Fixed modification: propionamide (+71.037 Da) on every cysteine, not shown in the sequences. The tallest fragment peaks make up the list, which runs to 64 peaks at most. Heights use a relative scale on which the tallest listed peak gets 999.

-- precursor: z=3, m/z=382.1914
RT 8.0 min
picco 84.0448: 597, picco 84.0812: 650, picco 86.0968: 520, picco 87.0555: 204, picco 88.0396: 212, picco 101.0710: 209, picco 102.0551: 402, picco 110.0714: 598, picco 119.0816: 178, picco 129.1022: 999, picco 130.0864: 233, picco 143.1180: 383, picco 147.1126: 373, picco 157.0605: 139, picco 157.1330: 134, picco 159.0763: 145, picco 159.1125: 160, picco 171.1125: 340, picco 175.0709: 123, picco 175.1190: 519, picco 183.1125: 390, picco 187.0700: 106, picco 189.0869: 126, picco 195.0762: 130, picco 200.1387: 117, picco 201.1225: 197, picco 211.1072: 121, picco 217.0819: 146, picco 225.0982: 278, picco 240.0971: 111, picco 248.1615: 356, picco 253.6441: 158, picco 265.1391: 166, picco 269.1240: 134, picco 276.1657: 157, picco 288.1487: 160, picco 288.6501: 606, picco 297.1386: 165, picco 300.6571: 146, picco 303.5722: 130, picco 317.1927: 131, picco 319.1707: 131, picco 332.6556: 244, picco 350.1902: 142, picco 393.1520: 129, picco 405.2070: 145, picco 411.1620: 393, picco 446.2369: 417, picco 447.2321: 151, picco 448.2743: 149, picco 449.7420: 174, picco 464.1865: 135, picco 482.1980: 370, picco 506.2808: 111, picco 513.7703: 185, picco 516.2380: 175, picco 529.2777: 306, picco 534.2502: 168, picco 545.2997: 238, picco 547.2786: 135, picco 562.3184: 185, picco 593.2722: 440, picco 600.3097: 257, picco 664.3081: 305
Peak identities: 147.1126 = y_1+ | 248.1615 = y_2+ | 448.2743 = y_4+ | 562.3184 = y_5+ | 225.0982 = b_2+ | 411.1620 = b_4+ | 482.1980 = b_5+ | 129.1022 = y_1-H2O+ | 130.0864 = y_1-NH3+ | 393.1520 = b_4-H2O+ | 464.1865 = b_5-H2O+ | 84.0448 = Imm-E-H2O | 84.0812 = Imm-K-NH3 | 87.0555 = Imm-N | 102.0551 = Imm-E | 110.0714 = Imm-H
Rank 1: HSGEATNTVTK, 0.99
Elemental formula: C46H77N15O19
Matched intensity: 37%
Bond coverage: 7 of 10
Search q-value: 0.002
Protein's organism: Bos taurus
Neutral mass: 1143.552 Da
Order not fixed by the main ion series: H1-S2, G3-E4, T8-V9

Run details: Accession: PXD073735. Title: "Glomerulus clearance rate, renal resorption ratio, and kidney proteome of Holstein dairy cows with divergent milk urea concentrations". Source species: Bos taurus. The sample: strain: German Holstein; material: kidney cortex and medulla; medium: total mixed ration, 15% crude protein. Proteolysis: trypsin. What were the spectra measured on? Q Exactive HF.